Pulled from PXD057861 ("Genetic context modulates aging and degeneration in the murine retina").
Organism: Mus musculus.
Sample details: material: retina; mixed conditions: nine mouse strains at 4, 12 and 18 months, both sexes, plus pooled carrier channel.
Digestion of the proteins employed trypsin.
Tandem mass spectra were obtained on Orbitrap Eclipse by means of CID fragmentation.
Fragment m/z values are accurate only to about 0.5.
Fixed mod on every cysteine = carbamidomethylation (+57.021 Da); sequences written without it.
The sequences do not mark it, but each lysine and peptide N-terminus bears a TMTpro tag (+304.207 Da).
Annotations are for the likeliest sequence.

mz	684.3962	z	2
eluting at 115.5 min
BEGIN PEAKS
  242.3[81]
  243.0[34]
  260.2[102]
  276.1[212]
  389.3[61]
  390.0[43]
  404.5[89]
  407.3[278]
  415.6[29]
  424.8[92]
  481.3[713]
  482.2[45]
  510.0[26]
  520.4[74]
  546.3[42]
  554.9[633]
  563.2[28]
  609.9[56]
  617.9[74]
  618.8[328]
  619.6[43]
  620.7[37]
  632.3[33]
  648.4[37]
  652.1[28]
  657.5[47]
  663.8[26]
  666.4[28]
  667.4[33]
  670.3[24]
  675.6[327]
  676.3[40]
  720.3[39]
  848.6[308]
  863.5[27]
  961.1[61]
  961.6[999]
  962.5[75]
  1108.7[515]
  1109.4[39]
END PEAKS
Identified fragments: 260.2 = y2 +QL | 407.3 = y3 +F | 520.4 = y4 +I | 648.4 = y5 +Q | 863.5 = y7 +NT | 404.5 = b1 +V | 619.6 = b3 +TN | 720.3 = b4 +T | 848.6 = b5 +Q | 961.6 = b6 +I | 1108.7 = b7 +F | 242.3 = y2-H2O | 389.3 = y3-H2O | 675.6 = p-H2O^2+ | 962.5 = b6 isotope
Rank 1: VTNTQIFQL
Match confidence: near certain
Molecular formula: C56[13C]7H103N13[15N]2O18
Monoisotopic mass: 1366.7781 Da
Cleavages seen: 7 of 8
Organism: Mus musculus
Neutral mass: 1366.778 Da
Residues the ladder does not order: Q8-L9